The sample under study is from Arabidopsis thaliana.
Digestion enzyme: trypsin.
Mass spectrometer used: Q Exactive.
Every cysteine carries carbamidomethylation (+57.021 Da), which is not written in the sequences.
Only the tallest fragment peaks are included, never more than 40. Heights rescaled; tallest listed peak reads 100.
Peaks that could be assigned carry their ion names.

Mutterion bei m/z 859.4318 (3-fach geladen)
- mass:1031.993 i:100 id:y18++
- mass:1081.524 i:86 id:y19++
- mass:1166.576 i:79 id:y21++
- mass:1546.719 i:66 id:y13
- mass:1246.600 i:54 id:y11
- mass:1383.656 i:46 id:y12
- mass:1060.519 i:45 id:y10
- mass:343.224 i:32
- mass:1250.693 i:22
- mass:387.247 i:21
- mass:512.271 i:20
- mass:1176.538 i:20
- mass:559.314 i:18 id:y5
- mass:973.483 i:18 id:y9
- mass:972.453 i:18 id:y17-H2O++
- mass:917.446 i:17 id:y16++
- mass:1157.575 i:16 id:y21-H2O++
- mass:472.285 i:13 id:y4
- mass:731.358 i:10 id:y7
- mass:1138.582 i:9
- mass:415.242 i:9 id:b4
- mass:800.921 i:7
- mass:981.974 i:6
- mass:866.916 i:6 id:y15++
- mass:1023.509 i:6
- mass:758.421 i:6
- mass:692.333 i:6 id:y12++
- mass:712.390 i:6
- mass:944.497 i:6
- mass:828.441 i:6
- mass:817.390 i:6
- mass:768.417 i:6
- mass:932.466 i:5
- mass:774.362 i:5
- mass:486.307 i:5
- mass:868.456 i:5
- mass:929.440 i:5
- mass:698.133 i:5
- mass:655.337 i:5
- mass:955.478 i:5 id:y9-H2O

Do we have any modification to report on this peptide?
None.

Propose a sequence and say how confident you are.
MLGLVTQTSVYHWSIEGDSEPVK (99%)

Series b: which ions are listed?
b4.